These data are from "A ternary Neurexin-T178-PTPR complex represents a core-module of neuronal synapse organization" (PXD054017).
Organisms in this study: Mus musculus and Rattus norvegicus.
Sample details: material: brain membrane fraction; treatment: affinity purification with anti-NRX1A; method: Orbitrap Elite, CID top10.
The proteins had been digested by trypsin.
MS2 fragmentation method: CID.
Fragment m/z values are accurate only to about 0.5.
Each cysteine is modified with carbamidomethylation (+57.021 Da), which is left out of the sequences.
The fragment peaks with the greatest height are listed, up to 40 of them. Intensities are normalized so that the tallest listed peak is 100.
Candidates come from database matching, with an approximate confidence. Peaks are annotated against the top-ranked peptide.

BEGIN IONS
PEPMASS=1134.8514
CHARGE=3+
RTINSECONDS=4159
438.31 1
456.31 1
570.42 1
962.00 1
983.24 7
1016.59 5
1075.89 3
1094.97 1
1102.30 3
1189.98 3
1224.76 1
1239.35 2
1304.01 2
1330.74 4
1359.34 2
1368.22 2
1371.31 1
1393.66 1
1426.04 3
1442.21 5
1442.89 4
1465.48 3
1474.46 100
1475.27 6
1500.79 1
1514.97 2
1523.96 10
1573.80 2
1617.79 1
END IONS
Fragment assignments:
ion	m/z
y25 2+	1474.46
y26 2+	1523.96
y25 3+	983.24
y11	1330.74
y24 2+	1426.04
y20 2+	1189.98
y9-H2O	1102.30
y18 2+	1075.89
y22 2+	1304.01
b5	456.31
Proposed sequence: GLSVVPDEEVIDM(ox)YEGSHVPLEQM(ox)SDFYGK
Conf.: strong
Modifications: oxidation on M13 and oxidation on M24
Calculated mass: 3401.5319 Da
Precursor error: +0.1 ppm
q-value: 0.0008
Neutral mass: 3401.532 Da